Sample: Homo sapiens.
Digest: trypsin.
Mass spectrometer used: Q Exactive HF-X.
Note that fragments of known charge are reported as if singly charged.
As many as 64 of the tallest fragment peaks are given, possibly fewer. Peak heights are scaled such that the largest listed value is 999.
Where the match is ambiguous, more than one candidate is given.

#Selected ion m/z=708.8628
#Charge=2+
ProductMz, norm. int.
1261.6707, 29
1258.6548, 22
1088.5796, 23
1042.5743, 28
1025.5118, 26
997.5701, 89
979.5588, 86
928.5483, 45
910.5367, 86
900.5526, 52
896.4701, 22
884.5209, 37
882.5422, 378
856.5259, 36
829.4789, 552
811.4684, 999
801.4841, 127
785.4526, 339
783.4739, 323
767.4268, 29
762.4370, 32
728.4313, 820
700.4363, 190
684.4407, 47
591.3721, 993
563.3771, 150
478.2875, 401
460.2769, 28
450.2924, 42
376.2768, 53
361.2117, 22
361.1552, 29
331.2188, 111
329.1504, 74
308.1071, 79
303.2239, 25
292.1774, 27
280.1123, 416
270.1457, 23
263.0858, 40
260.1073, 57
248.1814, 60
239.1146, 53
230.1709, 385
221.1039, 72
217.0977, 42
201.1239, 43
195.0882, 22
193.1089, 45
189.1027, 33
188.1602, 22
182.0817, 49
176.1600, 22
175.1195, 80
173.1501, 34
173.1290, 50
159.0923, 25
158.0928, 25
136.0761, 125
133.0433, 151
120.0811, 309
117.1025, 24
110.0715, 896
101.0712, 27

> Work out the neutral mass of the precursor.
1415.711 Da [(m/z − 1.00728) × 2].

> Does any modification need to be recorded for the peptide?
Yes. Modification(s): a TMT 6/10/11-plex tag on the N-terminus and carbamidomethylation on C7.

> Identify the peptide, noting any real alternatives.
[+229.1629]-TFLHTVC[+57.0215]FY (confidence 99%)

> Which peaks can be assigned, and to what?
b5-H2O 811.4684, b3 591.3721, H immonium 110.0715, b4 728.4313, b5 829.4789, internal C[+57.0215]F-CO 280.1123, b2 478.2875, intact tag 230.1709, F immonium 120.0811, a4 700.4363, C(cam) immonium 133.0433, a3 563.3771, a5 801.4841, Y immonium 136.0761, b1 331.2188, b6-H2O 910.5367, internal C[+57.0215]F 308.1071, y2 329.1504, internal HT-H2O 221.1039, internal VC[+57.0215] 260.1073, internal HT 239.1146, a6 900.5526, internal TV-CO 173.1290, y1 182.0817, b6 928.5483, internal TV 201.1239, a2 450.2924, internal TVC[+57.0215] 361.1552, b2-H2O 460.2769, a1 303.2239, b7 1088.5796

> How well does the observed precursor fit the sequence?
The m/z calculates to 708.8628, so the error is 0.0 ppm.

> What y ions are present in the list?
y1 and y2.

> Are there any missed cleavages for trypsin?
No, none.

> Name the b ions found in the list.
b1, b2, b3, b4, b5, b6 and b7.